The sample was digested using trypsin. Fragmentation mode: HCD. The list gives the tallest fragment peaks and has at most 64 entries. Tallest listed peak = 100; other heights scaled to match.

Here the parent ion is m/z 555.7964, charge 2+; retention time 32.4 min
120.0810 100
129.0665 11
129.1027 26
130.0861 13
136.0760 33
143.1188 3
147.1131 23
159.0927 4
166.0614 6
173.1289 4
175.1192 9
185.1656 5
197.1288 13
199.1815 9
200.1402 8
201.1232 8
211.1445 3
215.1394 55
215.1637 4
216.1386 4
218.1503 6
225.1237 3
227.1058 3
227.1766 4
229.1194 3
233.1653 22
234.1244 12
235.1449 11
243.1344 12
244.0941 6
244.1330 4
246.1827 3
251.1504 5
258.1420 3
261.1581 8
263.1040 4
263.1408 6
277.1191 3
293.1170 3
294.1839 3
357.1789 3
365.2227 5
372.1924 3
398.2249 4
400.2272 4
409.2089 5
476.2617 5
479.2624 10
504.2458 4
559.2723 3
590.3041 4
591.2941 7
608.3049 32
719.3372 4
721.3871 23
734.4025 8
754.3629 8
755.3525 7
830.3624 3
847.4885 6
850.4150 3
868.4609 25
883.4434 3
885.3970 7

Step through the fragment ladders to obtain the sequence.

Precursor: m/z 555.7964; charge: 2+; neutral mass: 1109.578 Da.

y ions: C-terminus first, starting mass water plus a proton (19.018):
y1 147.1131: +128.0953 = K
y2 218.1503: +71.0372 = A
y3 365.2227: +147.0724 = F
y4 479.2624: +114.0397 = N
y5 608.3049: +129.0425 = E
y6 721.3871: +113.0822 = L/I
y7 868.4609: +147.0738 = F
What remains between the final y ion and the whole peptide (MH+)? 242.12 = a gap, perhaps E + L/I, or K + N

These singly charged ions give only part of the sequence: (242.12 Da)FLENFAK. Any L could be I.

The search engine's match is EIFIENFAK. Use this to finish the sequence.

EI weighs 242.127, for the gap of 242.12.
Calculated mass 1109.576 Da; observed 1109.578 Da.

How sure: 99%
Peak annotations: 120.0810 immonium F, 129.1027 y1-H2O, 130.0861 y1-NH3, 147.1131 y1, 200.1402 y2-H2O, 201.1232 y2-NH3, 215.1394 a2, 218.1503 y2, 225.1237 b2-H2O, 233.1653 int IF-CO, 243.1344 b2, 244.0941 int EN, 261.1581 int IF, 357.1789 int IEN, 365.2227 y3, 372.1924 b3-H2O, 479.2624 y4, 504.2458 int FIEN, 608.3049 y5, 721.3871 y6, 868.4609 y7